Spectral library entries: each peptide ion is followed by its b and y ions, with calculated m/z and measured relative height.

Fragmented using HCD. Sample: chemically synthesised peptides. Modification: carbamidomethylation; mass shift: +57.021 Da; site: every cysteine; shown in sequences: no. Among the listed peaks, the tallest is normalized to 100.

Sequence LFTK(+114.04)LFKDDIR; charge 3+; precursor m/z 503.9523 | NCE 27
175.119 2 y(1)
261.160 11 b(2)
288.203 39 y(2)
323.680 2 y(5) 2+
362.207 1 b(3)
397.214 3 y(6) 2+
403.230 2 y(3)
453.756 1 y(7) 2+
518.257 6 y(4)
574.825 9 y(8) 2+
604.345 3 b(4)
611.827 2 b(9) 2+
625.349 100 y(9) 2+
646.352 4 y(5)
698.883 61 y(10) 2+
717.429 1 b(5)
793.420 4 y(6)
906.504 6 y(7)

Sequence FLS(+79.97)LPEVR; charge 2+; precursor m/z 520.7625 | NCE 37
175.119 29 y(1)
250.645 12 y(4) 2+
261.160 18 b(2)
274.187 40 y(2)
403.230 4 y(3)
428.158 6 b(3)
500.283 100 y(4)
613.367 22 y(5)
780.365 7 y(6)

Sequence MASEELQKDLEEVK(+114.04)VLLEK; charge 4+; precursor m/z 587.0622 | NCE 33
147.113 38 y(1)
203.085 44 b(2)
276.155 43 y(2)
290.117 5 b(3)
389.239 59 y(3)
422.269 26 y(6) 2+
471.803 24 y(7) 2+
502.324 63 y(4)
516.737 9 b(9) 2+
536.324 8 y(8) 2+
548.202 6 b(5)
573.279 6 b(10) 2+
601.392 100 y(5)
615.308 16 b(15) 3+
637.800 10 b(11) 2+
657.387 10 y(10) 2+
661.286 5 b(6)
702.322 15 b(12) 2+
715.055 33 y(17) 3+
738.734 33 y(18) 3+
778.948 19 y(12) 2+
789.345 7 b(7)
842.978 19 y(13) 2+
843.530 91 y(6)
899.520 27 y(14) 2+
942.598 30 y(7)
964.041 29 y(15) 2+
1032.467 13 b(9)
1071.641 26 y(8)
1145.551 11 b(10)
1200.683 10 y(9)
1274.593 9 b(11)
1403.636 7 b(12)

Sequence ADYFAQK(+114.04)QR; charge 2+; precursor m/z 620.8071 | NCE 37
175.119 16 y(1)
187.071 11 b(2)
303.178 15 y(2)
350.135 21 b(3)
372.709 2 y(5) 2+
446.243 2 y(6) 2+
497.203 3 b(4)
545.315 29 y(3)
568.240 1 b(5)
673.374 43 y(4)
744.411 100 y(5)
891.480 46 y(6)
1054.543 9 y(7)
1169.570 1 y(8)

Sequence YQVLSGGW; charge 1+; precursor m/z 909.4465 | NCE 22
205.097 3 y(1)
262.119 3 y(2)
292.129 44 b(2)
319.140 8 y(3)
391.198 100 b(3)
406.172 19 y(4)
504.282 68 b(4)
519.256 81 y(5)
591.314 49 b(5)
618.325 63 y(6)
648.335 32 b(6)
705.357 57 b(7)
746.383 3 y(7)

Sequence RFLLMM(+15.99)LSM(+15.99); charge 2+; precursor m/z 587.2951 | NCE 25
166.053 86 y(1)
253.085 93 y(2)
304.177 4 b(2)
331.196 2 b(5) 2+
366.169 25 y(3)
404.714 28 b(6) 2+
417.261 16 b(3)
461.256 9 b(7) 2+
504.772 23 b(8) 2+
513.205 20 y(4)
530.345 31 b(4)
644.245 20 y(5)
661.385 40 b(5)
757.329 7 y(6)
808.421 53 b(6)
870.413 2 y(7)
921.505 100 b(7)
1008.537 90 b(8)

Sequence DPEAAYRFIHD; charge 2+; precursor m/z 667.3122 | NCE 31
213.087 14 b(2)
271.104 56 y(2)
342.130 27 b(3)
384.188 3 y(3)
402.188 4 b(7) 2+
413.167 12 b(4)
475.722 5 b(8) 2+
484.204 7 b(5)
496.751 8 y(8) 2+
531.256 3 y(4)
532.264 2 b(9) 2+
561.272 6 y(9) 2+
600.793 15 b(10) 2+
609.799 100 y(10) 2+
647.267 1 b(6)
687.357 8 y(5)
803.368 4 b(7)
850.421 16 y(6)
921.458 27 y(7)
950.437 9 b(8)
992.495 28 y(8)
1063.521 32 b(9)
1121.537 14 y(9)

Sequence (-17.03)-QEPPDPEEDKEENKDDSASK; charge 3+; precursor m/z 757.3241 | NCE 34
147.113 31 y(1)
234.145 23 y(2)
241.082 10 b(2)
338.135 12 b(3)
392.214 19 y(4)
507.241 17 y(5)
622.268 19 y(6)
625.797 8 y(11) 2+
747.831 18 y(13) 2+
750.363 11 y(7)
860.879 100 y(15) 2+
864.406 12 y(8)
918.393 9 y(16) 2+
966.919 31 y(17) 2+
993.448 9 y(9)
1122.491 12 y(10)

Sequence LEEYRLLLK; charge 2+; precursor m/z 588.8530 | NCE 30
147.113 100 y(1)
243.134 46 b(2)
260.197 44 y(2)
372.177 13 b(3)
373.281 7 y(3)
402.716 10 b(6) 2+
403.268 12 y(6) 2+
459.258 6 b(7) 2+
467.790 32 y(7) 2+
532.311 34 y(8) 2+
642.466 9 y(5)
691.341 8 b(5)
804.425 29 b(6)
805.529 17 y(6)
917.509 83 b(7)
934.572 68 y(7)
1030.593 90 b(8)
1063.615 40 y(8)

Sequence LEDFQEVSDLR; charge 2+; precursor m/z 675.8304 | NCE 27
175.119 7 y(1)
243.134 44 b(2)
288.203 46 y(2)
358.161 44 b(3)
403.230 7 y(3)
423.719 2 y(7) 2+
490.262 39 y(4)
497.254 3 y(8) 2+
505.229 8 b(4)
589.330 41 y(5)
633.288 8 b(5)
718.373 66 y(6)
762.330 9 b(6)
846.432 53 y(7)
861.399 5 b(7)
993.500 34 y(8)
1063.458 3 b(9)
1108.527 100 y(9)
1237.570 16 y(10)